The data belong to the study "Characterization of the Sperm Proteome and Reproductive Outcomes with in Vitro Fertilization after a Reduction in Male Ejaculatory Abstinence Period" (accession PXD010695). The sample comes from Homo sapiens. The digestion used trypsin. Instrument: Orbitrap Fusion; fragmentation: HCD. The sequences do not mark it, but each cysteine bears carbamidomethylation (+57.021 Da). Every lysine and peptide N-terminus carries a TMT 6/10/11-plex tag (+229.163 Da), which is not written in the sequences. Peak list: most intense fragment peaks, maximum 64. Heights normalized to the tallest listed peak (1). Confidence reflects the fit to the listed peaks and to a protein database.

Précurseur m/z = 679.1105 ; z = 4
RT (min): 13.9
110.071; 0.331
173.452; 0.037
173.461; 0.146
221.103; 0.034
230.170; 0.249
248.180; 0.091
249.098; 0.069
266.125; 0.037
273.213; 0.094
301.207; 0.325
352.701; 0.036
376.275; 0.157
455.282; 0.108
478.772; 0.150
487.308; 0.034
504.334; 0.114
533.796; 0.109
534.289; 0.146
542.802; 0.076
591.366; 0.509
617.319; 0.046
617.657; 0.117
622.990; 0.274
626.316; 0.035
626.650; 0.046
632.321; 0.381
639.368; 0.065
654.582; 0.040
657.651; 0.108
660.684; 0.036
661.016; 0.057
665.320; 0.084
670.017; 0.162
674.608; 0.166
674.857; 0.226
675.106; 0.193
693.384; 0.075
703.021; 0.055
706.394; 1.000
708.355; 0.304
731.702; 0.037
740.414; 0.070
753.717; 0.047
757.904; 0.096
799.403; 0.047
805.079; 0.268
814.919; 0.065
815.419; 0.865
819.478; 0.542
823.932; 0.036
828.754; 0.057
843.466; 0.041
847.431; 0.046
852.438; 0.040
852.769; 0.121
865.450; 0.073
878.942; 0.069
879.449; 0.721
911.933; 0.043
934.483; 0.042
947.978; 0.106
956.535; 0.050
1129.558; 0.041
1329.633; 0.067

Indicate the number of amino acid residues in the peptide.
Its length is 18 residues.

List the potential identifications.
APGPSTCQKEN[+0.9840]QHLDSQK
Est. probability: 0.98

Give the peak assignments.
| m/z | ion |
|---|---|
| 376.275 | y1+ +K |
| 504.334 | y2+ +Q |
| 591.366 | y3+ +S |
| 706.394 | y4+ +D |
| 819.478 | y5+ +L |
| 956.535 | y6+ +H |
| 478.772 | y6++ |
| 542.802 | y7++ +Q |
| 843.466 | y10++ +KEN[+0.9840] |
| 753.717 | y15+++ |
| 805.079 | y17+++ +PG |
| 301.207 | b1+ +A |
| 455.282 | b3+ +PG |
| 639.368 | b5+ +PS |
| 740.414 | b6+ +T |
| 693.384 | b9++ +CQK |
| 757.904 | b10++ +E |
| 815.419 | b11++ +N[+0.9840] |
| 879.449 | b12++ +Q |
| 947.978 | b13++ +H |
| 632.321 | b13+++ |
| 670.017 | b14+++ +L |
| 708.355 | b15+++ +D |
| 487.308 | y2-NH3+ |
| 533.796 | y7-H2O++ |
| 534.289 | y7-NH3++ |
| 273.213 | a1+ |
| 674.608 | precursor-H2O++++ |
| 674.857 | precursor-NH3++++ |
| 266.125 | internal-QH |
| 110.071 | imm H |
| 230.170 | tag ion |
| 675.106 | precursor-NH3++++ 13C |

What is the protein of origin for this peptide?
A-kinase anchor protein 4 (AKAP4, Q5JQC9), residues 606 to 623.

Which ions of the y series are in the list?
y1, y2, y3, y4, y5, y6, y7, y10, y15 and y17.

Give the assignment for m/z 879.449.
It is b12++ at m/z 879.449: the first 12 residues (APGPSTCQKENQ), charge 2+.

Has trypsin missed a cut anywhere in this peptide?
1 missed, following K9.